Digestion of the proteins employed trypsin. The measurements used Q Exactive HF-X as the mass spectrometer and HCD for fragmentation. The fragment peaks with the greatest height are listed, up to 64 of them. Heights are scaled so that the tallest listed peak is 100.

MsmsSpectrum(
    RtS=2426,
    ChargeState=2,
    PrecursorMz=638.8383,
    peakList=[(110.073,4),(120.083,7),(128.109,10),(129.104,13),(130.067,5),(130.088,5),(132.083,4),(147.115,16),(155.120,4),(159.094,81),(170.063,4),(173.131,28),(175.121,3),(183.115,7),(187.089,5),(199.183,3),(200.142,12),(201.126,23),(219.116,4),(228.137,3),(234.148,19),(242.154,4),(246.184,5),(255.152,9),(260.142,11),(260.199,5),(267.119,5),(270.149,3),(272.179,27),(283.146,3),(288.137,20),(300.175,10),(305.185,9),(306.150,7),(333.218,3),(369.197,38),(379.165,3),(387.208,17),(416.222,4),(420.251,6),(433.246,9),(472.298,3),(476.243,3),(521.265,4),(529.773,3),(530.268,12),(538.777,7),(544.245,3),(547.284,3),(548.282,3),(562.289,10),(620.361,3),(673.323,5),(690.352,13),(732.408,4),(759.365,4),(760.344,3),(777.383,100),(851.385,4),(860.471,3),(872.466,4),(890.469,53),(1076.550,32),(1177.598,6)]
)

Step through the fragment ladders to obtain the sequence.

For precursor m/z 638.8383 and charge 2+: neutral mass 1275.662 Da.

y series | from C-terminus | start H2O + H+ (19.018):
y1 147.115: +128.097 = K
y2 234.148: +87.033 = S
y3 305.185: +71.037 = A
y4 433.246: +128.061 = Q
y5 562.289: +129.043 = E
y6 690.352: +128.063 = Q
y7 777.383: +87.031 = S
y8 890.469: +113.086 = L/I
y9 1076.550: +186.081 = W
y10 1177.598: +101.048 = T
Between the last y ion and the whole peptide (MH+): 99.07 = V

From the N-terminus, the b series, with one proton (1.007) as its origin:
b2 201.126: +200.119 = possibly L/I + S, or T + V
b3 387.208: +186.082 = W

The spectrum is assigned to VTWLSQEQASK, calculated mass 1275.646 Da. Caveat: nothing in these steps tells L from I.

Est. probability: 99%
Explained peaks: y1-H2O 129.104, y1-NH3 130.088, y1 147.115, imm W 159.094, a2 173.131, b2-H2O 183.115, b2 201.126, y2 234.148, internal-TW-CO 260.142, internal-WL-CO 272.179, internal-TW 288.137, internal-WL 300.175, y3 305.185, b3-H2O 369.197, b3 387.208, y4-NH3 416.222, y4 433.246, y9-H2O²⁺ 529.773, y9-NH3²⁺ 530.268, y9²⁺ 538.777, y5 562.289, y6-NH3 673.323, y6 690.352, y7 777.383, y8-H2O 872.466, y8 890.469, y9 1076.550, y10 1177.598